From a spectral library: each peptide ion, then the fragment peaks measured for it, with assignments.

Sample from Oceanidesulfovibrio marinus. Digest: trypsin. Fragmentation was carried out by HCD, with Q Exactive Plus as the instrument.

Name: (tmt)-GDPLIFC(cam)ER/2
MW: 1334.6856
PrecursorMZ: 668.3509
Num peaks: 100
100.555 1
102.055 2 imm. E
103.829 2
103.833 2
112.087 3 imm. R-NH3
116.071 2
120.081 9 imm. F
133.043 4 imm. C(cam)
136.076 3
137.007 1
157.108 2 y1-H2O
158.092 5 y1-NH3
165.102 1
167.082 2
167.091 2
167.208 2
167.215 1
173.149 1
175.119 39 y1
175.155 1
176.160 2
183.149 1 internal-PL-CO
188.159 1
204.847 1
211.144 2 internal-PL
213.086 1 internal-DP
226.118 2
230.158 2
230.170 22 cleaved tag
236.643 1
248.180 3
256.553 1
269.123 3
286.150 3 y2-H2O
287.134 5 y2-NH3
287.190 6 b1
290.079 4 internal-C(cam)E
301.658 1
301.674 1
303.175 2
304.160 2 y2
304.218 1
305.201 3
308.105 3 internal-FC(cam)
315.258 1
317.201 3
324.227 1 internal-PLI
330.233 8
343.253 2
355.068 1
359.027 5
360.029 6
363.222 2
376.275 4
401.214 4
402.218 100 b2
402.244 2
429.152 1
437.149 1 internal-FC(cam)E
447.165 7 y3-NH3
452.268 2
456.336 3
464.192 3 y3
499.269 3 b3
501.313 2
511.794 2
584.358 2 a4
587.373 2
594.232 4 y4-NH3
611.260 4 y4
612.355 13 b4
622.843 3
635.890 7
647.336 2
653.367 1
653.700 2
659.343 2 precursor-H2O++
662.368 2
697.442 4 a5
724.340 2 y5
725.439 19 b5
737.400 2
748.405 1
750.902 5
761.421 1
800.435 3
842.954 2
850.469 2
872.506 8 b6
917.455 2 y7-NH3
921.988 3
922.499 6
934.481 75 y7
935.377 1
1032.533 2 b7
1106.522 3
1161.577 5 b8
1177.553 7
1178.560 10
1181.573 8
Confidence: 0.99